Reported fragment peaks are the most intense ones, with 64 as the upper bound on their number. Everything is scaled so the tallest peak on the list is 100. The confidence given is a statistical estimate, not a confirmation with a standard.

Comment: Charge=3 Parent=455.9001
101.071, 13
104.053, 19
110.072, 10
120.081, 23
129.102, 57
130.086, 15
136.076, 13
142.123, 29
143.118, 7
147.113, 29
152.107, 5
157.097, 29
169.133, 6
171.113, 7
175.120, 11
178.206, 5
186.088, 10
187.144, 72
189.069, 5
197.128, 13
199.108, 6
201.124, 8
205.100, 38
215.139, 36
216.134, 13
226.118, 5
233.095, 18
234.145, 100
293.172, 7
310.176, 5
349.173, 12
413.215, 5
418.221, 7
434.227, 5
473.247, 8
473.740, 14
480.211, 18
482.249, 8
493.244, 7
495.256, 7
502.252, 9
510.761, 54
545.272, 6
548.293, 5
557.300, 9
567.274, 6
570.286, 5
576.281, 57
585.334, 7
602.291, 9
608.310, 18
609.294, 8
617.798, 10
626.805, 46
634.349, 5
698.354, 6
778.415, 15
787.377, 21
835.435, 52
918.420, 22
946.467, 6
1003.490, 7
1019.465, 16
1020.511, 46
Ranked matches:
1. ITMGQGGIKMDSK (confident)
Calculated monoisotopic mass: 1364.6792 Da
Share of listed intensity explained: 73%
Bond coverage: 11 of 12
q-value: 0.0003
Neutral mass: 1364.678 Da
Termini: one end was not made by the enzyme
Peak labels: y1 at 147.113; y2 at 234.145; y3 at 349.173; y4 at 480.211; y5 at 608.310; y7 at 778.415; y8 at 835.435; y8++ at 418.221; y9++ at 482.249; y10 at 1020.511; y10++ at 510.761; y11++ at 576.281; y12++ at 626.805; b2 at 215.139; y1-H2O at 129.102; y1-NH3 at 130.086; y2-H2O at 216.134; y9-NH3 at 946.467; y9-H2O++ at 473.247; y9-NH3++ at 473.740; y10-NH3 at 1003.490; y10-NH3++ at 502.252; y11-H2O++ at 567.274; y12-H2O++ at 617.798; b2-H2O at 197.128; a2 at 187.144; int. GI-CO at 143.118; int. GI at 171.113; int. GQ at 186.088; int. MG at 189.069; int. TM-CO at 205.100; int. TM at 233.095; imm Q at 101.071; imm M at 104.053

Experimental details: Sample details: run type: standard; material: synthetic tryptic peptide pool. Instrument: Orbitrap Fusion ETD, HCD. The sample consists of synthetic peptides.